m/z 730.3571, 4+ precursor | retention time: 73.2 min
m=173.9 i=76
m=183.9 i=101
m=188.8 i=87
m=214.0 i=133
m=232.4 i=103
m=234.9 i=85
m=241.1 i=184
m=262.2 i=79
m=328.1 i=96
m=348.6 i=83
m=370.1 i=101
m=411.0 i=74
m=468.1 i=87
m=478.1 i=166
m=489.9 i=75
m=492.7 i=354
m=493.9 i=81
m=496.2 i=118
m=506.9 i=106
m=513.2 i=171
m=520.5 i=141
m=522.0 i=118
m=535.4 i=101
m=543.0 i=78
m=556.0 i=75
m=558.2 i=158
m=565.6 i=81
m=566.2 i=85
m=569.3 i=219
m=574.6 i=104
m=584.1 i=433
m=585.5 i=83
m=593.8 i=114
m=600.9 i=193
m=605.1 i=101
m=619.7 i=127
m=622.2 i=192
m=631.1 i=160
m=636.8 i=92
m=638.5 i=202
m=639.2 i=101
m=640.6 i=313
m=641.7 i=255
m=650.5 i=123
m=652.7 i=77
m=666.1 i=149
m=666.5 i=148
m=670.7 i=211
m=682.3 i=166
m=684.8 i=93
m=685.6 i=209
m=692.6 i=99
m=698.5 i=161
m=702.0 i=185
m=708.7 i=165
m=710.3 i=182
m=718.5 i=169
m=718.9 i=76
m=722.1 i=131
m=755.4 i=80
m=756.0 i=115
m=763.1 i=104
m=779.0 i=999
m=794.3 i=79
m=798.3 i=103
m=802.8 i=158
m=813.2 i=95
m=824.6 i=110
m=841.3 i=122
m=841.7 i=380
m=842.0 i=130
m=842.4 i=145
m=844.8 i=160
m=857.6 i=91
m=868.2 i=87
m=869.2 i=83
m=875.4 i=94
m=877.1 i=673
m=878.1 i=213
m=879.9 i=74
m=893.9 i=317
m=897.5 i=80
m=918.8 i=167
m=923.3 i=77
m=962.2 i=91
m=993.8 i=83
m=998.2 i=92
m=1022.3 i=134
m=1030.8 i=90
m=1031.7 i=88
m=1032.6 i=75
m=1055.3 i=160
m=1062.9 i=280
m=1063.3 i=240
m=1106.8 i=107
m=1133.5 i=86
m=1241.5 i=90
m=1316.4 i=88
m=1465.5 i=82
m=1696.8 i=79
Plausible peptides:
* (pyro)-QKGTDAPIENEAGNGLKNDRYTVAM(ox)AR - 99%
Modifications: cyclisation to pyroglutamate on the N-terminus and oxidation on M25
Theoretical neutral mass: 2917.3988 Da
Explained intensity: 29%
Cleavages seen: 11 of 26
From protein: Peptidyl-prolyl cis-trans isomerase (ppiB, Q0KCB2)
Protein positions: 63-89
Protein's organism: Cupriavidus necator
Fragment annotation:
- y8^2+, 492.7
- b5-17, 496.2
- b5, 513.2
- b11^2+ or b6, 584.1
- y18^3+, 666.1
- y13^2+, 756.0
- y21^3+, 779.0
- b8, 794.3
- y14^2+, 813.2
- y15^2+, 841.7
- y16^2+, 877.1
- y25^3+, 893.9
- b9, 923.3
- y19^2+, 1062.9
- b15, 1465.5

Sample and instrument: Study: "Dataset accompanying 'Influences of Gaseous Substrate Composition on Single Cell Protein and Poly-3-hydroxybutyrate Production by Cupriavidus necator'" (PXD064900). The analysed material came from Cupriavidus necator H16. Cleavage enzyme: trypsin. Analysis was carried out on Orbitrap Fusion Lumos. The fragment scans are low resolution (about ±0.5 m/z).